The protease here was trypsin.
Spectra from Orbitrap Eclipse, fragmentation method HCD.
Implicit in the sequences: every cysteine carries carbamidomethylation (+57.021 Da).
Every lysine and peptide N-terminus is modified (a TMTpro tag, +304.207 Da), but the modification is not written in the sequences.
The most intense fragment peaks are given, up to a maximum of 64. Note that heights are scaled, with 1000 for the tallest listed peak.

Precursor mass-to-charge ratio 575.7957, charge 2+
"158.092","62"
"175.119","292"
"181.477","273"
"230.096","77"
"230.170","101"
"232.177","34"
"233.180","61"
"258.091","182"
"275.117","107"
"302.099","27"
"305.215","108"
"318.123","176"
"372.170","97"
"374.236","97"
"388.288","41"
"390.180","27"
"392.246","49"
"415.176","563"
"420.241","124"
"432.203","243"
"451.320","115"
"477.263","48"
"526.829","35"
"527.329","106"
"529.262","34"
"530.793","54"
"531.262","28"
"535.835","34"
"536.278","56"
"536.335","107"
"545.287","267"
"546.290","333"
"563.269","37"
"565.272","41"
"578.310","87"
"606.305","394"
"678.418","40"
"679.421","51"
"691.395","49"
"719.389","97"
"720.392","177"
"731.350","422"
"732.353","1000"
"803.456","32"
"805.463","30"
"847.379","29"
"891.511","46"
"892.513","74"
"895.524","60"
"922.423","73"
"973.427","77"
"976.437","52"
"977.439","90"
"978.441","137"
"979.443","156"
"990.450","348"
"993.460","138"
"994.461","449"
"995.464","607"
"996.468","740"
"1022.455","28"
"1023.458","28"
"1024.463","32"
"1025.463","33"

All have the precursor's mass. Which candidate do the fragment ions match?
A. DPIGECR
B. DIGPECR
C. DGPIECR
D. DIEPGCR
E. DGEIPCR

E, which is DGEIPCR. Tally of matched b and y ions: 3 for A, 3 for B, 4 for C, 3 for D and 8 for E.

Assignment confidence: 0.98
Labelled peaks: 158.09 -> y1-NH3 | 175.12 -> y1 | 305.22 -> intact tag | 318.12 -> y2-NH3 | 392.25 -> a1 | 415.18 -> y3-NH3 | 420.24 -> b1 | 432.20 -> y3 | 477.26 -> b2 | 545.29 -> y4 | 578.31 -> a3 | 606.31 -> b3 | 691.40 -> a4 | 719.39 -> b4 | 731.35 -> y6